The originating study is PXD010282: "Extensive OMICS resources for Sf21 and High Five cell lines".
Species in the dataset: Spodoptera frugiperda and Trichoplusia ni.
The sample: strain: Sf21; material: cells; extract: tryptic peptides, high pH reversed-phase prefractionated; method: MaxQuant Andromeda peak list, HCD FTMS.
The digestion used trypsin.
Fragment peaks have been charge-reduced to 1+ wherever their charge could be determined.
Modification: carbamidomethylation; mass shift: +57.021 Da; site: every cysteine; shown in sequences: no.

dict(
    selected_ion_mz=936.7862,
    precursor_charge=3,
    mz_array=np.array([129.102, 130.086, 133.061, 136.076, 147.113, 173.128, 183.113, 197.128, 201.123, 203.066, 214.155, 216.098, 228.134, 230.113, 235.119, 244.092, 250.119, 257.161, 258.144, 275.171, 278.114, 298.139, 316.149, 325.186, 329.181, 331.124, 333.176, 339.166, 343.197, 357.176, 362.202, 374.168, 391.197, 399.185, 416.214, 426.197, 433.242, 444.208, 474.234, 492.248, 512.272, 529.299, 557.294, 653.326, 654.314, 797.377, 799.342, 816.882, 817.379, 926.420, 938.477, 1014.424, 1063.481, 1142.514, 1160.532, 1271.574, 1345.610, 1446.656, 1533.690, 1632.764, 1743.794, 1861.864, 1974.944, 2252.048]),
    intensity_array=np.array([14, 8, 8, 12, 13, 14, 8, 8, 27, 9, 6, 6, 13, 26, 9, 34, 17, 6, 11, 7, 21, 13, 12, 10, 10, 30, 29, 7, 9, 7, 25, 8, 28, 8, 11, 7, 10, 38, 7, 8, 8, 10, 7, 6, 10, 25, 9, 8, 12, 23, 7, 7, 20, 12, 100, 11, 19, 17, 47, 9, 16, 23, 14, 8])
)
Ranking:
1. LSDQINYLTQVSTGQPHEGSGYASQK (confidence 99%)
Mods: none; Formula: C120H186N34O44; Theoretical neutral mass: 2807.3362 Da; Precursor error: +0.2 ppm; Matched intensity: 89%; Observed mass: 2807.337 Da; Stretches of unproven order: L1-S2, N6-Y7, T9-Q10, G14-Q15, G19-S20, G21-Y22
Labelled peaks: 129.102 -> y1-18; 130.086 -> y1-17; 136.076 -> imm Y; 147.113 -> y1; 173.128 -> a2; 183.113 -> b2-18; 201.123 -> b2; 203.066 -> SD internal; 216.098 -> SQ internal; 228.134 -> IN internal; 230.113 -> TQ internal; 235.119 -> PH internal; 244.092 -> DQ internal; 250.119 -> NY-28 internal; 257.161 -> y2-18; 258.144 -> y2-17; 275.171 -> y2; 278.114 -> NY internal; 298.139 -> b3-18; 316.149 -> b3; 325.186 -> LTQ-18 internal; 329.181 -> TQV internal; 331.124 -> SDQ internal; 343.197 -> LTQ internal; 357.176 -> DQI internal; 362.202 -> y3; 374.168 -> STGQ internal; 391.197 -> INY internal; 416.214 -> y4-17; 426.197 -> b4-18; 433.242 -> y4; 444.208 -> b4; 529.299 -> a5; 557.294 -> b5; 653.326 -> y6; 654.314 -> b6-17; 797.377 -> y8; 816.882 -> y16^2+; 817.379 -> y16^2+ 13C; 926.420 -> y9; 1063.481 -> y10; 1142.514 -> y11-18; 1160.532 -> y11; 1271.574 -> y12-17; 1345.610 -> y13; 1446.656 -> y14; 1533.690 -> y15; 1632.764 -> y16; 1743.794 -> y17-17; 1861.864 -> y18; 1974.944 -> y19; 2252.048 -> y21